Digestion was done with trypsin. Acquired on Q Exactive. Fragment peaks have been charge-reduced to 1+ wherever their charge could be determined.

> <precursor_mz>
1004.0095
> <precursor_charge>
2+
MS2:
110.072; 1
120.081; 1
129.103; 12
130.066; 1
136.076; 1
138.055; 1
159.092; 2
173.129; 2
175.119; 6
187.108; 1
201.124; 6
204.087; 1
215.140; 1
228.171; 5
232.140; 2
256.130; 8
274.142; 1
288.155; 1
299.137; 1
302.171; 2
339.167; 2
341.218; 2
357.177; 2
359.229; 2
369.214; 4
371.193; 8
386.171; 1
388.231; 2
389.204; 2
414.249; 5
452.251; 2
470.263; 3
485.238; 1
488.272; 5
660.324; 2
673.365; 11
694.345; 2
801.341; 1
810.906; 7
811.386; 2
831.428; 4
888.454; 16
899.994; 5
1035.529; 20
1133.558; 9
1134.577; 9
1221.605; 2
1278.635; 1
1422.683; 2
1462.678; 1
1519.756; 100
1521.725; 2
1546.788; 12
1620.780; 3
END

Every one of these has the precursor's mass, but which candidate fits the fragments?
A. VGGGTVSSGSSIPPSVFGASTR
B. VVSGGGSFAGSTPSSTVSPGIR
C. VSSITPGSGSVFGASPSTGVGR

Best fit: C

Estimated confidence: 99%
Fragment matches: y1 at 175.119, y2 at 232.140, y4 at 388.231, y7 at 673.365, y9 at 831.428, y10 at 888.454, y11 at 1035.529, y12 at 1134.577, y13 at 1221.605, y14 at 1278.635, y16 at 1422.683, y17 at 1519.756, y18 at 1620.780, y18(2+) at 810.906, b2 at 187.108, b3 at 274.142, b5 at 488.272, b3-18 at 256.130, b4-18 at 369.214, b5-18 at 470.263, int(SI-28) at 173.129, int(SI) at 201.124, int(IT) at 215.140, int(SSI) at 288.155, int(PGSG) at 299.137, int(SIT) at 302.171, int(SSIT) at 389.204, int(PGSGSV) at 485.238, immonium F at 120.081